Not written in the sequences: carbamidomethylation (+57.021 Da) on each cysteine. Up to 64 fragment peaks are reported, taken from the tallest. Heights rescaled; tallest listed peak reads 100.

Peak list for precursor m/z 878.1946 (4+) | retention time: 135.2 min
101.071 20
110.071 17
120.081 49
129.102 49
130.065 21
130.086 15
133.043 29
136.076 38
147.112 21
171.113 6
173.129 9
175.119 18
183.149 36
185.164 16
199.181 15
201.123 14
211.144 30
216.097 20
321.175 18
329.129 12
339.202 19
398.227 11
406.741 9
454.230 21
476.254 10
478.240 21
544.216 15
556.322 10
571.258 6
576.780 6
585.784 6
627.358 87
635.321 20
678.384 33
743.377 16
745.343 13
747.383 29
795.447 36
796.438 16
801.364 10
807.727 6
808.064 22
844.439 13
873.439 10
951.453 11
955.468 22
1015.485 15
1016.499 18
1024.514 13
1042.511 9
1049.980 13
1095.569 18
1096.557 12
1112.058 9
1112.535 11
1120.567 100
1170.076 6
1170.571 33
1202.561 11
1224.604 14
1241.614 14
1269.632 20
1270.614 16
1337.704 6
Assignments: 101.071: immonium Q; 120.081: immonium F; 129.102: y1-H2O; 130.086: y1-NH3; 133.043: immonium C(cam); 136.076: immonium Y; 147.112: y1; 173.129: int. IS-CO; 183.149: int. PL-CO; 201.123: int. IS; 211.144: int. PL; 216.097: int. SQ; 321.175: y3; 329.129: int. PAC; 339.202: int. PLQ; 398.227: b8^2+; 454.230: int. PLQD; 478.240: b9^2+; 544.216: int. PACSQ; 556.322: b5; 576.780: b11-H2O^2+; 585.784: b11^2+; 627.358: b6; 635.321: b12^2+; 678.384: y6; 747.383: y20^3+; 795.447: b8; 873.439: p-H2O^4+; 951.453: y17^2+; 955.468: b9; 1015.485: y18^2+; 1024.514: b10-H2O; 1042.511: b10; 1095.569: y10; 1112.058: y20-NH3^2+; 1120.567: y20^2+; 1170.571: b11; 1269.632: b12; 1337.704: y12
Proposed sequence: RGQLTAPACSQVPLQDYQSALEASMKPFISSK via the M+1 peak [0.90]
Formula: C152H246N42O49S2
Explained intensity: 74%
Backbone bonds with an ion: 14 of 31
Organism: Homo sapiens
Measured neutral mass: 3508.749 Da (M+1 peak)

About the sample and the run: Sample source (organism): Homo sapiens. Sample details: strain: primary erythroid progenitor (CFU-E) cells; material: whole cell lysate; clinical group: healthy donor; treatment: unstimulated, growth factor deprived; method: label-free LC-MS/MS, Q Exactive. Proteins were proteolysed with trypsin. These are HCD spectra.